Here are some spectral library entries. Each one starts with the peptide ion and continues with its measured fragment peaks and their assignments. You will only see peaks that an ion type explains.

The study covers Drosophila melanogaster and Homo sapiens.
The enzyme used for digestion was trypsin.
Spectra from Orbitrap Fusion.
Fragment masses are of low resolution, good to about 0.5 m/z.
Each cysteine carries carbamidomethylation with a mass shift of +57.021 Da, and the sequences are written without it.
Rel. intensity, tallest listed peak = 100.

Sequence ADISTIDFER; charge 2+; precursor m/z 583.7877
120.15|18.2(Imm-F)  157.12|5.6(y1-H2O)  159.07|11.9(a2)  175.10|14.8(y1)  187.13|16.7(b2)
272.18|8.3(a3)  287.11|9.7(y2-NH3)  300.17|11.9(b3)  304.13|4.8(y2)  369.21|8.9(b4-H2O)
387.21|4.9(b4)  451.21|21.1(y3)  452.21|7.4(y3 iso1)  470.26|5.6(b5-H2O)  549.24|4.1(y4-NH3)
566.24|26.3(y4)  567.18|5.9(y4 iso1)  679.25|23.9(y5)  680.19|10.2(y5 iso1)  780.30|37.3(y6)
781.27|14.2(y6 iso1)  849.34|6.4(y7-H2O)  867.31|100.0(y7)  868.30|37.6(y7 iso1)  980.40|8.5(y8)
How sure: 99%

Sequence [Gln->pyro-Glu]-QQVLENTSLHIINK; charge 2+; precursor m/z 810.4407
129.11|58.5(y1-H2O)  147.14|30.0(y1)  240.12|38.0(b2)  243.07|27.6(y2-H2O)  261.11|41.0(y2)
311.11|32.7(a3)  339.11|100.0(b3)  374.14|31.9(y3)  424.16|26.2(a4)  434.14|20.0(b4-H2O)
452.18|35.1(b4)  487.28|30.6(y4)  624.29|32.9(y5)  641.39|27.0(y11++)  824.38|18.8(y7)
925.41|28.8(y8)  1039.49|40.5(y9)  1133.45|23.3(b10)  1168.54|43.3(y10)
How sure: 99%

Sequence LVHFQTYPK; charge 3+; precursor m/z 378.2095
110.25|39.7(Imm-H)  120.21|50.9(Imm-F)  136.18|72.9(Imm-Y)  147.16|36.6(y1)  185.22|14.8(a2)
226.23|28.7(y2-H2O)  244.20|100.0(y2)  332.26|11.1(b3-H2O)  350.23|29.1(b3)  407.23|15.0(y3)
460.61|30.7(y7++)  508.22|8.5(y4)  510.20|6.3(y8++)  726.26|5.8(b6)  783.28|26.2(y6)
784.34|9.6(y6 iso1)
How sure: 99%

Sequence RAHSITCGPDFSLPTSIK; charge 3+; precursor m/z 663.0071
120.26|12.1(Imm-F)  147.21|13.3(y1)  226.84|21.4(b4++)  228.27|11.9(b2)  260.36|15.9(y2)
283.33|18.0(b5++)  333.70|23.3(b6++)  347.30|13.2(y3)  365.35|23.0(b3)  413.70|13.3(b7++)
430.24|10.8(y4-H2O)  442.43|33.9(b8++)  452.30|28.3(b4)  539.37|9.1(b10-H2O++)  545.35|100.0(y5)
546.33|20.6(y5 iso1)  548.42|57.4(b10++)  552.77|22.8(y10++)  565.35|42.2(b5)  566.29|8.3(b5 iso1)
581.40|10.5(y11++)  621.61|9.6(b11++)  648.32|21.0(b6-H2O)  656.43|35.6(b12-H2O++)  658.38|26.3(y6)
665.35|14.3(b12++)  666.32|33.5(b6)  667.31|9.2(b6 iso1)  745.38|53.8(y7)  746.36|16.0(y7 iso1)
798.36|11.3(a7)  826.31|18.8(b7)  855.34|15.6(b16-H2O++ or a8)  883.31|51.6(b8)  884.30|17.1(b8 iso1)
892.40|38.9(y8)  893.38|15.9(y8 iso1)  1007.44|27.3(y9)  1008.44|9.2(y9 iso1)  1095.38|10.5(b10)
1104.48|31.5(y10)  1105.48|13.9(y10 iso1)  1161.46|24.4(y11)  1162.47|10.8(y11 iso1)
How sure: 99%

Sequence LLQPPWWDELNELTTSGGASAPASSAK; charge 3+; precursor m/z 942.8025
129.02|18.6(y1-H2O)  147.07|19.2(y1)  199.11|36.2(a2)  227.15|38.1(b2)  355.18|67.6(b3)
356.17|17.5(b3 iso1)  560.21|96.1(y6)  561.16|31.7(y6 iso1)  631.26|47.9(y7)  632.13|15.3(y7 iso1)
718.31|74.9(y8)  719.23|21.0(y8 iso1)  735.30|17.3(b6)  761.47|27.8(b12++)  789.28|29.3(y9)
846.34|52.3(y10)  903.34|100.0(y11)  904.27|39.3(y11 iso1)  921.35|16.5(b7)  990.31|52.0(y12)
991.28|28.5(y12 iso1)  1091.49|34.7(y13)
How sure: 99%